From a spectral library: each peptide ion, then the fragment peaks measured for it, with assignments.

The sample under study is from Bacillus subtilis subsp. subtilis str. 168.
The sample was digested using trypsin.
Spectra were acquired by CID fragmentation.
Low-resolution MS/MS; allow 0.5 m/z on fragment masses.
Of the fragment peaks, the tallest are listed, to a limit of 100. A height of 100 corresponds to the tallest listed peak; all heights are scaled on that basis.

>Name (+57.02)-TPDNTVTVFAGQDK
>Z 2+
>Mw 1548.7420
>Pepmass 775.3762
Product m/z	rel_int [%]	ion
312.27	4
371.25	4	b3
383.27	6
437.29	3
447.17	16	y4
456.23	11
458.28	4
459.21	7
485.24	6	b4
494.27	6
518.25	25	y5
519.27	4	y5 iso1
529.24	5
530.33	8
539.41	7
542.35	4
557.42	5
568.27	14	b5-18
569.26	4
578.65	5
580.26	4
584.36	5
586.28	12	b5
587.60	11
601.45	5
607.34	8
618.28	9
625.37	5
629.38	7
630.75	4
640.44	5
643.50	4
649.42	4
650.57	8
665.35	52	y6
666.34	19	y6 iso1
667.29	28	b6-18
668.39	6
685.35	15	b6
686.39	8	b6 iso1
687.69	12
688.50	4
696.55	35	y13^2
697.64	5
714.36	4
723.41	100
730.50	12
731.50	6
732.43	24
733.37	8
735.66	9
739.47	10
743.63	5
744.65	16
745.47	7
746.14	4
750.28	6
751.40	6
753.06	39
754.12	20
755.13	6
756.40	3
757.79	28
758.52	25
759.39	4
764.35	22	y7
765.46	4	y7 iso1
766.73	38	prec-18^2
767.48	4
821.70	3
839.57	3
849.56	9
850.55	5
865.46	70	y8
866.52	28	y8 iso1
867.55	22
868.56	7
885.56	5	b8
933.55	4
964.57	28	y9
965.51	17	y9 iso1
1032.59	5	b9
1033.61	5
1045.75	4
1065.54	9	y10
1066.69	6	y10 iso1
1103.62	4	b10
1163.58	4
1174.69	5
1179.69	8	y11
1180.65	5	y11 iso1
1277.76	5
1294.71	8	y12
1295.75	5	y12 iso1
1305.80	12
1306.93	7
1309.75	10
1391.79	4	y13
1392.83	5
1404.83	6
END
Confidence: 0.85